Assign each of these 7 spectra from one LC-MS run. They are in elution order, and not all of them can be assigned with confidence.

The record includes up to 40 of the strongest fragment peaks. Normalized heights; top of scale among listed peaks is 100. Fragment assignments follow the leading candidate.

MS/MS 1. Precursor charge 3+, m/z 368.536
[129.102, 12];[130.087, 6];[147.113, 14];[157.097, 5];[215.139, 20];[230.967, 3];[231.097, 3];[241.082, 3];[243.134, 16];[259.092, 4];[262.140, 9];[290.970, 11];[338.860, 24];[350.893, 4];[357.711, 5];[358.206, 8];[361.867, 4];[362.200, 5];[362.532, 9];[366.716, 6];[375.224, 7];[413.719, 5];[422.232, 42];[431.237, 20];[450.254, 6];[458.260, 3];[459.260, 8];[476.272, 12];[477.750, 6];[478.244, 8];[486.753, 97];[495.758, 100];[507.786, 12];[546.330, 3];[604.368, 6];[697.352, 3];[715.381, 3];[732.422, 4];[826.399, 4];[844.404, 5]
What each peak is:
y1: 147.113
y2: 262.140
y3: 375.224
y4: 476.272
y5: 604.368
y6: 732.422
y6 2+: 366.716
y7 2+: 431.237
y8 2+: 495.758
b2: 243.134
y1-H2O: 129.102
y1-NH3: 130.087
y4-H2O: 458.260
y6-H2O 2+: 357.711
y6-NH3 2+: 358.206
y7-H2O 2+: 422.232
y8-H2O 2+: 486.753
a2: 215.139
prec-H2O 3+: 362.532
int. EE-CO: 231.097
int. EE-H2O: 241.082
int. EE: 259.092
Peptide call: IEEQKTLDK
Confidence: near certain
Calculated mass: 1102.5870 Da; Cleavages seen: 8 of 8; Neutral mass: 1102.586 Da; Order taken from the database: none

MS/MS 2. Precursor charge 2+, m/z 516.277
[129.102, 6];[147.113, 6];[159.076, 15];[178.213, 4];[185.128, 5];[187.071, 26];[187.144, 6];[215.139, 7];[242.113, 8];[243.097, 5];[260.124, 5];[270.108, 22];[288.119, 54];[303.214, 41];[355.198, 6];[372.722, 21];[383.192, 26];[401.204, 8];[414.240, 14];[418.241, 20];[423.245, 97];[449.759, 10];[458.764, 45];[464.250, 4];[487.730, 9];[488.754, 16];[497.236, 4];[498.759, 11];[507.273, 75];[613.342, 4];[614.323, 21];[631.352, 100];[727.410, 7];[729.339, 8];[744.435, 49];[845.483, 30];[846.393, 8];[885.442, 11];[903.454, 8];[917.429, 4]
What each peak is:
y1: 147.113
y2: 303.214
y3: 418.241
y5: 631.352
y6: 744.435
y6 2+: 372.722
y7: 845.483
y7 2+: 423.245
y8 2+: 458.764
b2: 187.071
b3: 288.119
b4: 401.204
b7: 729.339
b8: 885.442
y1-H2O: 129.102
y5-H2O: 613.342
y6-NH3: 727.410
y7-H2O 2+: 414.240
y8-H2O 2+: 449.759
b3-H2O: 270.108
b4-H2O: 383.192
b5-H2O: 497.236
a2: 159.076
a3: 260.124
prec-H2O 2+: 507.273
int. TL-CO: 187.144
int. TL: 215.139
Peptide call: DATLNVDRK
Confidence: near certain
Calculated mass: 1030.5407 Da; Cleavages seen: 7 of 8; Neutral mass: 1030.539 Da; Order taken from the database: N5-V6

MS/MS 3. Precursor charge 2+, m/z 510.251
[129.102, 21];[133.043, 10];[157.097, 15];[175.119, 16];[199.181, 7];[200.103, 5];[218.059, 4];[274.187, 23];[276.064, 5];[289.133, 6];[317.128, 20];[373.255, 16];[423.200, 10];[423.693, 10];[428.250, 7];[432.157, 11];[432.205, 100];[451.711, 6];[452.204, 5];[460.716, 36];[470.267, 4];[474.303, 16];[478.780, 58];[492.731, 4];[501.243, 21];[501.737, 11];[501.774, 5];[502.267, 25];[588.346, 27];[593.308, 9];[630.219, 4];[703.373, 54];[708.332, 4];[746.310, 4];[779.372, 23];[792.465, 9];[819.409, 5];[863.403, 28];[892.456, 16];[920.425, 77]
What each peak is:
y1: 175.119
y2: 274.187
y3: 373.255
y4: 474.303
y5: 588.346
y6: 703.373
y7: 863.403
y7 2+: 432.205
y8: 920.425
y8 2+: 460.716
b2: 157.097
b3: 317.128
b4: 432.157
b7: 746.310
y7-H2O 2+: 423.200
y7-NH3 2+: 423.693
y8-H2O 2+: 451.711
y8-NH3 2+: 452.204
b6-NH3: 630.219
a2: 129.102
a3: 289.133
prec-H2O 2+: 501.243
prec-NH3 2+: 501.737
int. GC[+57.0215]: 218.059
int. C[+57.0215]D: 276.064
C(cam) immonium: 133.043
Peptide call: VGC[+57.0215]DNTVVR
Confidence: near certain
Calculated mass: 1018.4866 Da; Cleavages seen: 8 of 8; Neutral mass: 1018.487 Da; Order taken from the database: none

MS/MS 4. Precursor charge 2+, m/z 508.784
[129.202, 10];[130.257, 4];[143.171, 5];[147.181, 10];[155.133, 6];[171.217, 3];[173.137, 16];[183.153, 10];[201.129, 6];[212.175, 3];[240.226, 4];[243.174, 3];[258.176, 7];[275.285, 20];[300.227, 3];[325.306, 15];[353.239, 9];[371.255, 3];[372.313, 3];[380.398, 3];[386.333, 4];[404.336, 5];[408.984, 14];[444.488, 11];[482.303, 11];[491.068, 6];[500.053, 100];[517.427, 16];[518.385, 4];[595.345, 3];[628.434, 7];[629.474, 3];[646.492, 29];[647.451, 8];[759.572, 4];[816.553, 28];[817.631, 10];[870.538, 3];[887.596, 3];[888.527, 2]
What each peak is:
y2-NH3: 258.176
Peptide call: EAGLELEKK
Confidence: toss-up
Neutral mass: 1015.553 Da

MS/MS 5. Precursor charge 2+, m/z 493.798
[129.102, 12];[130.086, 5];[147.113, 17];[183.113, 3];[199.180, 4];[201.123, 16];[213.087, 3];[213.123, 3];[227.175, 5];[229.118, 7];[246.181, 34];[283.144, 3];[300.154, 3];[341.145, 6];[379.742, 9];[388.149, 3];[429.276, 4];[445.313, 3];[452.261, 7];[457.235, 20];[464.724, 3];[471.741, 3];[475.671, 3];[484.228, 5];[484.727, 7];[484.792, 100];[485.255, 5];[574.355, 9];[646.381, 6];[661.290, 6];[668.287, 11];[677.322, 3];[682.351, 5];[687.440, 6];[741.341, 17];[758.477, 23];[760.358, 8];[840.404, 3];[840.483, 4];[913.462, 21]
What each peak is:
y1: 147.113
y2: 246.181
y4: 445.313
y5: 574.355
y6: 687.440
y7: 758.477
y7 2+: 379.742
y8 2+: 429.276
b2: 229.118
b3: 300.154
b8: 840.483
y1-H2O: 129.102
y1-NH3: 130.086
a2: 201.123
prec-H2O 2+: 484.792
Peptide call: EVAIEKAVK
Confidence: near certain
Calculated mass: 985.5808 Da; Cleavages seen: 7 of 8; Neutral mass: 985.581 Da; Order taken from the database: K6-A7

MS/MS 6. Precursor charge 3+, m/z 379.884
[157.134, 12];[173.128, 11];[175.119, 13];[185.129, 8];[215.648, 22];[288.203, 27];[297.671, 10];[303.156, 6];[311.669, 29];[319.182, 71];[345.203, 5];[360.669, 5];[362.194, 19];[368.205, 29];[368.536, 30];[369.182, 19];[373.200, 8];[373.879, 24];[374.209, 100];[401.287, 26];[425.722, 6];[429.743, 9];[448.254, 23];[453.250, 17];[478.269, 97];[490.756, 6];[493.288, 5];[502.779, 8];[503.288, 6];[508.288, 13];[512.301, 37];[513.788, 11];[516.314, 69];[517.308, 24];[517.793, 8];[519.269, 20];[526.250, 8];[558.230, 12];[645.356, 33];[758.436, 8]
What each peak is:
y1: 175.119
y2: 288.203
y3: 401.287
y4: 516.314
y5: 645.356
y6: 758.436
y7 2+: 448.254
y8 2+: 512.301
b4: 493.288
b5 2+: 311.669
b6 2+: 369.182
b7 2+: 425.722
b3-H2O: 362.194
b5-NH3 2+: 303.156
b6-NH3 2+: 360.669
prec-H2O 3+: 373.879
prec-NH3 3+: 374.209
int. KHLE: 508.288
Peptide call: NKHLEDLIR
Confidence: near certain
Calculated mass: 1136.6302 Da; Cleavages seen: 8 of 8; Neutral mass: 1136.630 Da; Order taken from the database: none

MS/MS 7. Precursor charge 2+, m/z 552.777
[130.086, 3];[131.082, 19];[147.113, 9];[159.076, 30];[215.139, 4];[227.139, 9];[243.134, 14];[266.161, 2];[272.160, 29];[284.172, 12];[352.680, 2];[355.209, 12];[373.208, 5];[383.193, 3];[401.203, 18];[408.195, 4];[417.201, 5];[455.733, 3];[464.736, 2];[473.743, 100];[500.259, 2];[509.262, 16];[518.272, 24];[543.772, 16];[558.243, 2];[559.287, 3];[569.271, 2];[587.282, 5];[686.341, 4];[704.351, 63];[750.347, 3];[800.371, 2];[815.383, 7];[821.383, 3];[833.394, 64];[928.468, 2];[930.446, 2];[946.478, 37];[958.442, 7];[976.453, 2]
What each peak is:
y1: 147.113
y2: 284.172
y3: 355.209
y4: 518.272
y5: 704.351
y5 2+: 352.680
y6: 833.394
y6 2+: 417.201
y7: 946.478
y7 2+: 473.743
y8 2+: 509.262
b2: 159.076
b3: 272.160
b4: 401.203
b5: 587.282
b6: 750.347
b7: 821.383
b8: 958.442
y1-NH3: 130.086
y2-H2O: 266.161
y6-H2O: 815.383
y6-H2O 2+: 408.195
y7-H2O: 928.468
y7-H2O 2+: 464.736
y8-H2O 2+: 500.259
b4-H2O: 383.193
b5-H2O: 569.271
a2: 131.082
a4: 373.208
a5: 559.287
a8: 930.446
prec-H2O 2+: 543.772
int. LE-CO: 215.139
int. LE: 243.134
int. WYAH: 558.243
Peptide call: SALEWYAHK
Confidence: near certain
Calculated mass: 1103.5400 Da; Cleavages seen: 8 of 8; Neutral mass: 1103.539 Da; Order taken from the database: none

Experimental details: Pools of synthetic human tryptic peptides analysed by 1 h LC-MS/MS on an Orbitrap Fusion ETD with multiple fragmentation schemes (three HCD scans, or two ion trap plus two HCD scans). Precursors were fragmented using HCD. The sample consists of synthetic peptides.